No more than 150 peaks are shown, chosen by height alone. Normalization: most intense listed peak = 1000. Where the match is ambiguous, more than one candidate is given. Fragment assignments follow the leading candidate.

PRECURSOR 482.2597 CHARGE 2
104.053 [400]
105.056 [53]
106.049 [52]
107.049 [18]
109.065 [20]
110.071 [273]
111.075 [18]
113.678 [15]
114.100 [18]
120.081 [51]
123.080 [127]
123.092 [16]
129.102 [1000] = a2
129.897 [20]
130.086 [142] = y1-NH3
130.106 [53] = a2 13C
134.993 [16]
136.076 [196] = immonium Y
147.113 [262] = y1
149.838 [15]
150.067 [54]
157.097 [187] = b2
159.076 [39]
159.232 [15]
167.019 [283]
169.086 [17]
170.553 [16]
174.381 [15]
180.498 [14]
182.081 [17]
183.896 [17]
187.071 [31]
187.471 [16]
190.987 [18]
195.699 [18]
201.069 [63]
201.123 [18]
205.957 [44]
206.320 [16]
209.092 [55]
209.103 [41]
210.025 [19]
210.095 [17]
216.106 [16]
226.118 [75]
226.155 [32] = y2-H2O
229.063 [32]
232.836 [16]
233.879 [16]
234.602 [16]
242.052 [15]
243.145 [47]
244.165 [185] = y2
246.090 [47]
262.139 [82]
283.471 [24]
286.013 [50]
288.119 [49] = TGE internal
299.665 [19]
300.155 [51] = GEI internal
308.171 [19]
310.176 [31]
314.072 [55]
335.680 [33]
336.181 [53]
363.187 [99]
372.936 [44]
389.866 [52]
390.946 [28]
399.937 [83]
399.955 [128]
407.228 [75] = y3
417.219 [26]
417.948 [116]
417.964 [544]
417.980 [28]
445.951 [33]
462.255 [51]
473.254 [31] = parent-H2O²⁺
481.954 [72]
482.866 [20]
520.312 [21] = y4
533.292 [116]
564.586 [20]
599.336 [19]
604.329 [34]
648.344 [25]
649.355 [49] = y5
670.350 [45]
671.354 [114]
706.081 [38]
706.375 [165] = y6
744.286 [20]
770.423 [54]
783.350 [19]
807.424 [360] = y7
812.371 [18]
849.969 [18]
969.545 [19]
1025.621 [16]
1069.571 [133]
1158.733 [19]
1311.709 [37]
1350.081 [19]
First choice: GVTGEIYPK - firm
Modifications: none
Explained intensity: 38%
Cleavages seen: 7 of 8
Organism: Synechocystis sp.
Observed mass: 962.505 Da
Residues the ladder does not order: G1-V2

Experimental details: The sample derives from Synechocystis sp. PCC 6803. Sample conditions: strain: PCC 6803 wild type; material: cells; genotype: wild type carrying rhamnose-inducible FLAG-tagged protein plasmid; medium: CD medium, high-density cultivation; time: 24 h after rhamnose induction; extract: anti-FLAG co-immunoprecipitation eluate. Enzyme used for proteolysis: trypsin. Recorded on Q Exactive HF. Fragments with a clear isotope pattern were recalculated as singly charged ions.